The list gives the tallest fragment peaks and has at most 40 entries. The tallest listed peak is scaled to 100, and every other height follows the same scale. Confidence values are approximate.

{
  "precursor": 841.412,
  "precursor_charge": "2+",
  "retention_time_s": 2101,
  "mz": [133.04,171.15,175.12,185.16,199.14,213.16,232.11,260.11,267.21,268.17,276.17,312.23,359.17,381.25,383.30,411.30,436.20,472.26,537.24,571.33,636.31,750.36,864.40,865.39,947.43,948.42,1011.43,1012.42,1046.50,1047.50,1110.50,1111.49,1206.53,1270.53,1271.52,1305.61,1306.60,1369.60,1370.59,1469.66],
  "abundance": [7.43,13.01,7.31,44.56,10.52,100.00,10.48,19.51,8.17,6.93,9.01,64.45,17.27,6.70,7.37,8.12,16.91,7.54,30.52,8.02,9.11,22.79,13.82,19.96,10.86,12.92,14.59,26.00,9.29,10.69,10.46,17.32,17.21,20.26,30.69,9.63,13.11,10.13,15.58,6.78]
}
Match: LVVVC[+57.0215]VM[+15.9949]N[+0.9840]NVTC[+57.0215]TR
Conf.: fairly high, 85%
Alternative assignments: LVVVC[+57.0215]VM[+15.9949]NNVTC[+57.0215]TR isolated at M+1 - very low, 5%
Either deamidation, or the instrument picked a heavier isotope.
Elemental formula: C68H120N20O23S3
Share of listed intensity explained: 79%
Bond coverage: 12 of 13
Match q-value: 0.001
Protein match: Fatty acid-binding protein 5 (FABP5, P55052)
Position in protein: 116-129
Taxon: Bos taurus
Precursor neutral mass: 1680.809 Da
Fragment annotation (top candidate):
175.12: y_1 +R
276.17: y_2 +T
436.20: y_3 +C[+57.0215]
537.24: y_4 +T
636.31: y_5 +V
750.36: y_6 +N
865.39: y_7 +N[+0.9840]
1012.42: y_8 +M[+15.9949]
1111.49: y_9 +V
1271.52: y_10 +C[+57.0215]
1370.59: y_11 +V
1469.66: y_12 +V
213.16: b_2 +LV
312.23: b_3 +V
411.30: b_4 +V
571.33: b_5 +C[+57.0215]
1046.50: b_9
948.42: y_8-CH4SO
185.16: a_2
383.30: a_4
171.15: internal-VV-CO
199.14: internal-VV
232.11: internal-VC[+57.0215]-CO
260.11: internal-VC[+57.0215]
359.17: internal-VVC[+57.0215]
133.04: C(cam) immonium
1047.50: b_9 M+1

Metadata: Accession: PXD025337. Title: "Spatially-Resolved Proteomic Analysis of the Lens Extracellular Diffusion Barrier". Derived from Bos taurus. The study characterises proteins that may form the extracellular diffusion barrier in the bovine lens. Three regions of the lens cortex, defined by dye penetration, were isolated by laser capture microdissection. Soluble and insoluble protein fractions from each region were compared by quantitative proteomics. Recorded for this sample: material: lens cortex (laser capture microdissected). Cleavage enzyme: trypsin. The instrument in this experiment was Q Exactive Plus; ions were fragmented by HCD.